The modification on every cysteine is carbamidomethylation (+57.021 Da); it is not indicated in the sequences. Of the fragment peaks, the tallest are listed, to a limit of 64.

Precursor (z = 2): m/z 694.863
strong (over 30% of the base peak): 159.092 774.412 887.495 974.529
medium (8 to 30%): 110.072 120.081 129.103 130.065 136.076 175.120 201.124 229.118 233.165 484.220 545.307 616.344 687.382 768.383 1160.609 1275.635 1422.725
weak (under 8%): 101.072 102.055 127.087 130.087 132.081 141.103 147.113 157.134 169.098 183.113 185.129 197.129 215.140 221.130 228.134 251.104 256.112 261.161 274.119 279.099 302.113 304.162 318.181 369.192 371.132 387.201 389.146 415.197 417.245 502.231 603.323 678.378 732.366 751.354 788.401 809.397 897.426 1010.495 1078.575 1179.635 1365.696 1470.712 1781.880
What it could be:
* LDWSLSAAQLER - 50%
* IDWSLSAAQLER - 50%
The I/L forms fit the peaks equally well.
Assigned peaks (best match): y1 175.120 | y2 304.162 | y3 417.245 | y4 545.307 | y5 616.344 | y6 687.382 | y7 774.412 | y8 887.495 | y9 974.529 | y10 1160.609 | y11 1275.635 | b2 229.118 | b3 415.197 | b4 502.231 | b4-H2O 484.220 | a2 201.124 | a3 387.201 | internal-WS 274.119 | internal-DW 302.113 | internal-DWS 389.146 | Q immonium 101.072 | E immonium 102.055 | W immonium 159.092

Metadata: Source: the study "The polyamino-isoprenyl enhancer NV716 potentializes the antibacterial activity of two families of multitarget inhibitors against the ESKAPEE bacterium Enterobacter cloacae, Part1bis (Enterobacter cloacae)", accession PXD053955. Sample: Enterobacter cloacae. The sample: strain: ATCC 23355; material: cell lysate; extract: streptavidin enrichment of click-labelled proteins. The peptides come from proteins digested with trypsin. Instrument: Q Exactive Plus. Processing: isotope clusters collapsed and converted to charge 1; other peaks left as measured.